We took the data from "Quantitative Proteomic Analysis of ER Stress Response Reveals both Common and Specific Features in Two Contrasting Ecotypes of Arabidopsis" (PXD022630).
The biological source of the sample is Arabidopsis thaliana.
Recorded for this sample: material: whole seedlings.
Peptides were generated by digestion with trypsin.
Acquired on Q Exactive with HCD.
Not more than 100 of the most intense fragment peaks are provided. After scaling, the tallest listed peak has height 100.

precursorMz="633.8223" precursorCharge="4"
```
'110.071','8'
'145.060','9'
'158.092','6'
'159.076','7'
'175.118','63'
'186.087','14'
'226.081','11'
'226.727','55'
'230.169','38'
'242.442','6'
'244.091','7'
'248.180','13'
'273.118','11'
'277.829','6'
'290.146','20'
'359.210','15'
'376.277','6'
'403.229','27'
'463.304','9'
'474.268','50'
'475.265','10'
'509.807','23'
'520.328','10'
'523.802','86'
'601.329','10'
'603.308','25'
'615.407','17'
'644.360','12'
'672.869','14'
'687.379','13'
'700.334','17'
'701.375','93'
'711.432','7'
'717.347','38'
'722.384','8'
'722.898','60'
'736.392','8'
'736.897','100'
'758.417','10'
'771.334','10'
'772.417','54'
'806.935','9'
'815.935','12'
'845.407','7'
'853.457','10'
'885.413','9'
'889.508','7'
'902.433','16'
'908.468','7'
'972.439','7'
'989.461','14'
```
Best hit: [TMT6plex]-EWGSK[TMT6plex]PGSGGAASGQNEAIDR - 99%
Chemical formula: C101[13C]8H172N30[15N]2O37
Precursor error: -6.7 ppm
Cleavages seen: 15 of 20
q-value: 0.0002
Peak identities:
| m/z | ion |
|---|---|
| 145.060 | int(GS) |
| 158.092 | y1-NH3 |
| 159.076 | int(AS) |
| 175.118 | y1 |
| 186.087 | int(GQ) |
| 226.081 | int(NE-H2O) |
| 230.169 | intact tag |
| 244.091 | int(NE) |
| 273.118 | y2-NH3 |
| 290.146 | y2 |
| 359.210 | b1 |
| 403.229 | y3 |
| 474.268 | y4 |
| 475.265 | y4 M+1 |
| 523.802 | b5 2+ |
| 603.308 | y5 |
| 644.360 | b8 2+ |
| 672.869 | b9 2+ |
| 700.334 | y6-NH3 |
| 701.375 | b10 2+ |
| 717.347 | y6 |
| 736.897 | b11 2+ |
| 772.417 | b12 2+ |
| 806.935 | b13-H2O 2+ |
| 815.935 | b13 2+ |
| 845.407 | y7 |
| 885.413 | y8-NH3 |
| 902.433 | y8 |
| 908.468 | b15 2+ |
| 972.439 | y9-NH3 |
| 989.461 | y9 |